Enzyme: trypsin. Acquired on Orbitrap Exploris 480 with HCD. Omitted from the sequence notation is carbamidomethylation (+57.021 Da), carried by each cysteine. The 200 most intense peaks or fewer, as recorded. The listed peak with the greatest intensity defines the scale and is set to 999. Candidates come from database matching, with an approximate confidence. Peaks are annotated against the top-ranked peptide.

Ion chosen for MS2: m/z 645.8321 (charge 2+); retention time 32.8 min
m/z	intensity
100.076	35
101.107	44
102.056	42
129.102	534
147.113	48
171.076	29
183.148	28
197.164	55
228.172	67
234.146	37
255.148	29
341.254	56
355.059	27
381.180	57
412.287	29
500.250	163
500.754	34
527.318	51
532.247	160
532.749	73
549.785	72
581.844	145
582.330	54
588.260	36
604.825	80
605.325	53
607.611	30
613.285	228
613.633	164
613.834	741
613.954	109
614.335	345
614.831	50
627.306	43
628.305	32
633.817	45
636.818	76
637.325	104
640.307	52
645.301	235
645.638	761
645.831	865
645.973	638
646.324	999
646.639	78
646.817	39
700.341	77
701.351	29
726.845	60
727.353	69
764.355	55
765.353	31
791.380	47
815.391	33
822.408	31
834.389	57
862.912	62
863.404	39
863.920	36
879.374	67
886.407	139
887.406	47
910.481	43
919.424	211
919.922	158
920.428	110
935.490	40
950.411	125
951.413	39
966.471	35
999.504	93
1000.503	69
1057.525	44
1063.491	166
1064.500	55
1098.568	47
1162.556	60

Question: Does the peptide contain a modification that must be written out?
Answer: Yes (oxidation on M7 and oxidation on M9).

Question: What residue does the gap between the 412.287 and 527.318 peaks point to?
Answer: Observed 115.031, residue mass 115.027, matched to aspartate (D).

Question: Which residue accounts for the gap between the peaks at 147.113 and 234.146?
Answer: The gap is 87.033, which matches serine (S), residue mass 87.032.

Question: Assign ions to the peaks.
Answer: y(1) = 147.113; y(2) = 234.146; y(3) = 381.180; y(6) = 764.355; y(7) = 879.374; y(8) = 950.411; y(9) = 1063.491; y(9) 2+ = 532.247; y(10) = 1162.556; b(2) = 228.172; b(3) = 341.254; b(4) = 412.287; b(5) = 527.318; b(8) = 910.481; b(9) = 1057.525; y(1)-H2O = 129.102; y(6)-CH4SO = 700.341; y(8)-CH4SO = 886.407; y(9)-CH4SO 2+ = 500.250; y(10)-CH4SO = 1098.568; a(1) = 101.107; parent-CH4SO 2+ = 613.834; parent-H2O 2+ = 636.818; parent-NH3 2+ = 637.325; parent 2+ = 645.831; y(9)-CH4SO 2+ isotope = 500.754; y(9) 2+ isotope = 532.749; parent-CH4SO 2+ isotope = 614.335; y(6)-CH4SO isotope = 701.351; y(6) isotope = 765.353; y(8)-CH4SO isotope = 887.406; y(8) isotope = 951.413; y(9) isotope = 1064.500

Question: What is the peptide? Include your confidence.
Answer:
  KVIADHM(ox)VM(ox)SK [99%]

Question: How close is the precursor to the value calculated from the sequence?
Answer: The error is +1.9 ppm, given a calculated m/z of 645.8309.

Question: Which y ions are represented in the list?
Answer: y1, y2, y3, y6, y7, y8, y9 and y10.

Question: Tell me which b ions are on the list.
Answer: b2, b3, b4, b5, b8 and b9.

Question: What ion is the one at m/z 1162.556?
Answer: The annotation at m/z 1162.556 is y(10), which stands for the last 10 residues (VIADHMVMSK), charge 1+.